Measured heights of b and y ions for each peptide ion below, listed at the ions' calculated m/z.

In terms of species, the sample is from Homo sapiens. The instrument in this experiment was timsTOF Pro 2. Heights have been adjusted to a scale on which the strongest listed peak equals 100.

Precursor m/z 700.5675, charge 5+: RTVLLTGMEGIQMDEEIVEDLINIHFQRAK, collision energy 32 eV
292.200 92 b5++
393.722 77 y6++
470.309 45 b4
502.310 43 y4
507.286 62 y8++
563.828 23 y9++
583.393 36 b5
620.370 65 y10++
649.378 64 y5
650.358 54 b12++
677.883 100 y11++
684.440 42 b6
715.878 74 b13++
741.462 58 b7
742.404 44 y12++
791.939 96 y13++
848.481 88 y14++
872.502 32 b8
899.521 50 y7
902.434 59 b16++
913.002 63 y15++
977.523 47 y16++
1001.545 44 b9
1013.564 17 y8
1058.566 64 b10
1100.557 6 y18++
1126.648 29 y9
1164.586 44 y19++
1171.650 26 b11
1299.709 50 b12
1354.759 40 y11

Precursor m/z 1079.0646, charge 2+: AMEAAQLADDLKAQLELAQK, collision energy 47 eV
403.165 89 b4
459.293 60 y4
588.335 52 y5
602.260 84 b6
715.344 96 b7
829.478 63 y7
900.515 64 y8
1028.610 100 y9
1129.519 84 b11
1256.721 69 y11
1257.614 33 b12

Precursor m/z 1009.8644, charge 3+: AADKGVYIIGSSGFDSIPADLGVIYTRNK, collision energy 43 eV
532.317 90 y9++
542.293 100 b6
673.875 96 y12++
681.368 42 y5
730.417 9 y13++
773.933 94 y14++
784.883 89 b16++
794.452 75 y6
818.441 40 b8
931.525 57 b9
1049.034 52 y20++
1063.626 55 y9
1068.036 86 b22++
1105.576 78 y21++
1117.571 47 b23++
1162.610 91 b12
1178.653 30 y10
1219.632 85 b13
1243.650 99 y23++
1346.743 41 y12
1481.727 85 b15

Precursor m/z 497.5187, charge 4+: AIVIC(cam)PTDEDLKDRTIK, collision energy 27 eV
284.197 35 b3
361.245 16 y3
380.737 23 y6++
397.281 13 b4
437.279 27 y7++
494.793 17 y8++
517.346 23 y4
557.312 3 b5
559.314 28 y9++
616.828 21 y10++
632.373 17 y5
667.352 51 y11++
715.878 100 y12++
760.468 32 y6
795.893 55 y13++
852.435 20 y14++
870.439 10 b8
873.552 9 y7
988.579 3 y8
1117.621 18 y9
1232.648 12 y10
1333.696 4 y11
1430.749 5 y12

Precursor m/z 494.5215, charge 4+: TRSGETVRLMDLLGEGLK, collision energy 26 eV
260.197 36 y2
317.218 24 y3
446.261 59 y4
500.780 57 b9++
503.282 74 y5
531.252 78 b5
616.366 63 y6
623.814 100 b11++
680.356 55 b12++
722.913 57 y13++
729.451 41 y7
736.898 39 b13++
765.409 64 b14++

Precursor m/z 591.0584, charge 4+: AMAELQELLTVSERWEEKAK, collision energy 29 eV
475.287 19 y4
516.249 46 b5
538.280 61 y8++
581.796 100 y9++
631.330 71 y10++
681.854 50 y11++
738.396 64 y12++
773.350 33 b7
794.938 37 y13++
859.460 73 y14++
879.448 4 b15++
886.434 11 b8
980.031 38 y16++

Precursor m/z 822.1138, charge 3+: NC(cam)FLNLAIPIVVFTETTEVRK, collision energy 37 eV
275.081 44 b2
303.214 47 y2
422.149 62 b3
531.325 33 y4
535.233 40 b4
555.793 42 y9++
649.276 31 b5
759.930 70 y13++
762.360 30 b6
816.472 34 y14++
851.991 43 y15++
862.463 22 y7
908.533 57 y16++
946.482 39 b8
963.511 19 y8
965.554 26 y17++
1022.096 100 y18++
1095.630 77 y19++
1110.579 36 y9
1209.647 27 y10
1308.716 13 y11
1518.853 32 y13
1631.937 23 y14

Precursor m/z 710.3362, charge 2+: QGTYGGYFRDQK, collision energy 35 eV
275.171 100 y2
546.299 58 y4
564.241 72 b6
693.368 69 y5
970.474 50 y8
1133.537 64 y9

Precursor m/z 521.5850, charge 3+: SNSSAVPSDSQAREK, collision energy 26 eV
509.252 100 y9++
558.786 61 y10++
594.304 88 y11++
637.820 54 y12++
681.336 57 y13++
718.384 29 y6
833.411 16 y7
920.443 39 y8
1017.496 45 y9

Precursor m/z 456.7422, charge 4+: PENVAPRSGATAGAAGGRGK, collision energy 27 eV
227.103 8 b2
237.643 13 y5++
273.161 16 y6++
308.680 18 y7++
337.191 9 y8++
341.146 31 b3
417.257 14 y4
423.233 9 y10++
426.222 6 b8++
440.214 17 b4
454.733 9 b9++
474.278 87 y5
490.251 31 b10++
511.251 18 b5
530.778 7 y13++
540.775 28 b11++
545.315 100 y6
576.294 20 b12++
604.805 29 b13++
608.304 3 b6
608.829 1 y14++
616.353 28 y7
640.323 5 b14++
657.355 12 y15++
673.374 27 y8
675.842 6 b15++
692.874 33 y16++
742.408 13 y17++
744.411 12 y9
764.405 3 b7
799.430 10 y18++
839.424 4 b19++
845.459 6 y10
851.437 1 b8
908.458 5 b9
973.517 4 y12
979.496 8 b10
1060.549 3 y13
1080.543 3 b11
1208.602 3 b13
1279.639 5 b14

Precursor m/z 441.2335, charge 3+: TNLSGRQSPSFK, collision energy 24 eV
294.181 26 y2
381.213 33 y3
453.743 50 y8++
471.244 32 b9++
478.266 28 y4
497.259 60 y9++
553.801 100 y10++
565.298 50 y5
610.823 50 y11++
629.337 32 b6
693.357 8 y6
844.427 19 b8
906.479 25 y8
993.511 27 y9
1028.512 13 b10

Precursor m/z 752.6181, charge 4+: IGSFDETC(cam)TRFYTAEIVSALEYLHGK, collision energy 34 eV
430.237 51 y7++
454.277 35 y4
509.272 58 y9++
558.806 43 y10++
617.341 21 y5
657.793 84 b11++
715.388 65 y13++
739.324 58 b12++
746.383 76 y6
750.330 36 b7
859.467 73 y7
889.888 100 b15++
930.504 98 y8
946.430 29 b16++
995.964 82 b17++
1017.536 43 y9
1116.605 35 y10
1129.567 97 y19++
1167.510 28 b10
1196.062 26 b21++
1334.136 36 b23++

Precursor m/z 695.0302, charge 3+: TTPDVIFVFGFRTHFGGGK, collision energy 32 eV
318.177 10 y4
430.230 19 y8++
532.275 17 y10++
602.305 13 y6
605.809 14 y11++
655.344 23 y12++
690.869 16 b12++
703.352 10 y7
728.878 14 y13++
785.420 35 y14++
834.954 20 y15++
859.453 11 y8
883.457 11 b15++
892.468 18 y16++
940.994 100 y17++
968.989 14 b18++
991.518 10 y18++
1006.522 10 y9
1063.543 13 y10
1210.612 10 y11
1309.680 4 y12
1456.748 9 y13

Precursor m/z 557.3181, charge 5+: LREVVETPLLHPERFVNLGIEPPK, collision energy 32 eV
244.166 21 y2
341.218 66 y3
399.235 24 b3
498.303 100 b4
583.345 23 y5
597.372 26 b5
640.366 18 y6
726.414 27 b6
748.417 34 y13++
816.946 29 y14++
827.462 19 b7
867.493 23 y8
873.489 16 y15++
978.557 33 y17++
1100.615 6 b19++
1150.683 11 b10
1318.732 2 b23++